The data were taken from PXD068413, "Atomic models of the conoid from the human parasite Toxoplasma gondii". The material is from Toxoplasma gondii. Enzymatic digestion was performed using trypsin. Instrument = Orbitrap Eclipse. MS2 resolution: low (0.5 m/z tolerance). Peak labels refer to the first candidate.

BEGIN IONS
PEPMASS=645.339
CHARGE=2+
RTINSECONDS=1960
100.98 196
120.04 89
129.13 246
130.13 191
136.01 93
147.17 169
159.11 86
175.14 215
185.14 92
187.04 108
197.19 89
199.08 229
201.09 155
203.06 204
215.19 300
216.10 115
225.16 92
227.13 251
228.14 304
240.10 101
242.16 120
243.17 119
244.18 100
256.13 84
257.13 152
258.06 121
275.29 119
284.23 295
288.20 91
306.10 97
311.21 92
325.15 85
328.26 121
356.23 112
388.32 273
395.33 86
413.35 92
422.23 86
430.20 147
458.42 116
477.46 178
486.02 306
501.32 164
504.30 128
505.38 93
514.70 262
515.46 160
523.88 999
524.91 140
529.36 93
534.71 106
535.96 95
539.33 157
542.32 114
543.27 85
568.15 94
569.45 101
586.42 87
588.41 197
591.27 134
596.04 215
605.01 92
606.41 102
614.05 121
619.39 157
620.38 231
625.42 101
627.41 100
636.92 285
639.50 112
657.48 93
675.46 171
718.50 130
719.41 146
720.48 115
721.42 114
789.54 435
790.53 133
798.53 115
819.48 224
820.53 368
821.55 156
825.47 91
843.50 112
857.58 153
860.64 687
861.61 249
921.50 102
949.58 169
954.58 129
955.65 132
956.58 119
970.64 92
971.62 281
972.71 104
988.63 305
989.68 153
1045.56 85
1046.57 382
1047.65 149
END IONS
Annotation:
* 147.17 = y1
* 275.29 = y2
* 388.32 = y3
* 588.41 = y5
* 675.46 = y6
* 789.54 = y7
* 860.64 = y8
* 988.63 = y9
* 203.06 = b2
* 430.20 = b4
* 129.13 = y1-H2O
* 657.48 = y6-H2O
* 843.50 = y8-NH3
* 970.64 = y9-H2O
* 971.62 = y9-NH3
* 486.02 = y9-H2O(2+)
* 185.14 = b2-H2O
* 284.23 = b3-H2O
* 175.14 = a2
* 501.32 = b5 or y4
* 790.53 = y7 iso1
* 861.61 = y8 iso1
* 972.71 = y9-NH3 iso1
* 989.68 = y9 iso1
Interpretation: DSVQANSSLLQK (0.99)
Elemental formula: C53H92N16O21
Matched intensity: 31%
Backbone bonds with an ion: 9 of 11
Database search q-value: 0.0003
Organism: Toxoplasma gondii